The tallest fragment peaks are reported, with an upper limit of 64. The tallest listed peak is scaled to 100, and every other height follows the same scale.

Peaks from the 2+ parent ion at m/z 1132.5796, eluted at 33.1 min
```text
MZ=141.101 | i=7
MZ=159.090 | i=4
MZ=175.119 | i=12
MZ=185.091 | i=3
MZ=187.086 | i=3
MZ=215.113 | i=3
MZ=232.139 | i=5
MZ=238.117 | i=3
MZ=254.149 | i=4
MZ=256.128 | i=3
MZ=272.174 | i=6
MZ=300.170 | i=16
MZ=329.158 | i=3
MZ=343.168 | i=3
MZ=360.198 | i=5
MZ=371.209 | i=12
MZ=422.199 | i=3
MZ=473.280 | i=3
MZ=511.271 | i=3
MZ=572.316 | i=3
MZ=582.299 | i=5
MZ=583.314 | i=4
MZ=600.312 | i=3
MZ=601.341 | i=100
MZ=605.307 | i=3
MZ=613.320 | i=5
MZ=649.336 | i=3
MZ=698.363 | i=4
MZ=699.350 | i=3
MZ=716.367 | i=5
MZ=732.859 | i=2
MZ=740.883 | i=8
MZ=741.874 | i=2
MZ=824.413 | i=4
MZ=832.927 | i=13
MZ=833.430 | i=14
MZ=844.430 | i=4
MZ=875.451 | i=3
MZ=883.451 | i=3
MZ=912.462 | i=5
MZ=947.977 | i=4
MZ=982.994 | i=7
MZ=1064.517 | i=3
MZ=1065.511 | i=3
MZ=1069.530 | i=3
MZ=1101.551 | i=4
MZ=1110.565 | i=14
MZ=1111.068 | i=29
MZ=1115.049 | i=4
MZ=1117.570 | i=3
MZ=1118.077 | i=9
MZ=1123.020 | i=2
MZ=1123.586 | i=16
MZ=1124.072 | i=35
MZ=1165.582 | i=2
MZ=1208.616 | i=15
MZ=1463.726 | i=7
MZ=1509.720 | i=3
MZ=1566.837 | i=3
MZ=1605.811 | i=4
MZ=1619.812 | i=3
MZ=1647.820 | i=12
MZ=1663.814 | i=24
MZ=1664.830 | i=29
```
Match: LWAAGTPSPSAPGARQDGALGAGR - confident
Modified residues: none | Molecular formula: C97H154N32O31 | Calculated mass: 2263.1458 Da | Precursor mass error: -0.5 ppm | Explained intensity: 77% | Bonds covered: 13 of 23
Peak labels: 159.090 is Imm-W | 175.119 is y1 | 185.091 is internal PS | 215.113 is y2-NH3 | 232.139 is y2 | 238.117 is internal GTP-H2O | 256.128 is internal GTP | 272.174 is a2 | 300.170 is b2 | 329.158 is internal WAA | 343.168 is y4-NH3 | 360.198 is y4 | 371.209 is b3 | 473.280 is y5 | 572.316 is a6 | 582.299 is b6-H2O | 600.312 is b6 | 601.341 is y7 | 613.320 is y13++ | 698.363 is y8-H2O | 699.350 is y8-NH3 | 716.367 is y8 | 740.883 is y16++ | 824.413 is y18-NH3++ | 832.927 is y18++ | 833.430 is y18++ 13C | 844.430 is y9 | 883.451 is y19++ | 982.994 is y22++ | 1110.565 is y12-H2O | 1123.586 is prec-H2O++ | 1124.072 is prec-NH3++ | 1208.616 is y13-NH3 | 1463.726 is y16-NH3 | 1647.820 is y18-NH3 | 1663.814 is b17 | 1664.830 is y18

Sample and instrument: Recorded for this sample: run type: standard. Peptide fragmentation: HCD. Origin: chemical peptide synthesis.